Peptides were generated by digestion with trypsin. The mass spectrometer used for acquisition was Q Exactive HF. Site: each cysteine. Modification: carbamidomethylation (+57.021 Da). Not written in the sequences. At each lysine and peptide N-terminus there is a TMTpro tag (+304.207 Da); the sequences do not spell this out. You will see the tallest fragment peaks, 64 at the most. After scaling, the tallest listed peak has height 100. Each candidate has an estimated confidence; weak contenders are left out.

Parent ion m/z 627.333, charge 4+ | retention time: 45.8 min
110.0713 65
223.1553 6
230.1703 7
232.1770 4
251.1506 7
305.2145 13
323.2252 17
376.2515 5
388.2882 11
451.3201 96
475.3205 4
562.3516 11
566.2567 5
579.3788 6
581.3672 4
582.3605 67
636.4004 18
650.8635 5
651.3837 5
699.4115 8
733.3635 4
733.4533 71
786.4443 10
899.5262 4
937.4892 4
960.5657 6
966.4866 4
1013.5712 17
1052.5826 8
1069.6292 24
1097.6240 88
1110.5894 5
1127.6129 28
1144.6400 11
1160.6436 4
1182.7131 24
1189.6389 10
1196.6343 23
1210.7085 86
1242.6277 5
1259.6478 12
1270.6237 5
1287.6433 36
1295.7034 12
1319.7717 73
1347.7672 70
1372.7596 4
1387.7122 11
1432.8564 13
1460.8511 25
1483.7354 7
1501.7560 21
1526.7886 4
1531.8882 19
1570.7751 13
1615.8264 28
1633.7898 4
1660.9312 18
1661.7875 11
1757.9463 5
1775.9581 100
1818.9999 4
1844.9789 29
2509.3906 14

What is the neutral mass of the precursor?
2505.303 Da, obtained as 4 × (m/z − 1.00728).

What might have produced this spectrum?
AVSHSLNNCVNCLPGQK
Confidence in the match: very high
Other contenders: none found

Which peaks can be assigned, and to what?
immonium H 110.0713, cleaved tag 305.2145, b1 376.2515, y1 451.3201, b2 475.3205, b3 562.3516, y2 579.3788, y3 636.4004, b4 699.4115, y4 733.4533, b5 786.4443, b6 899.5262, b7 1013.5712, b8-NH3 1110.5894, b8 1127.6129, a9 1259.6478, b9-NH3 1270.6237, b9 1287.6433, b11-NH3 1483.7354